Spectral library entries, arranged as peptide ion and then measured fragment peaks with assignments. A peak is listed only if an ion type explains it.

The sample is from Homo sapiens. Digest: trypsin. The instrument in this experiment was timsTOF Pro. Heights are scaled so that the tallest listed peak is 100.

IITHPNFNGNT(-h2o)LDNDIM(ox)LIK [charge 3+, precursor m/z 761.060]
465.284 23 (b4), 520.318 14 (y4), 587.306 21 (y10++)
633.401 28 (y5), 644.337 11 (y11++), 710.355 11 (b13++)
710.854 14 (b13++ iso1), 748.425 26 (y6), 755.054 16 (parent-H2O+++)
755.386 38 (parent-NH3+++), 824.890 11 (b15++), 862.470 43 (y7)
908.947 11 (y16++), 909.444 16 (y16++ iso1), 913.502 14 (y8-CH4SO)
937.487 13 (b8), 959.483 17 (y8-H2O), 960.479 23 (y8-NH3)
977.495 100 (y8), 994.510 20 (b9), 1090.581 17 (y9)
1108.549 24 (b10)
Posterior probability: 90%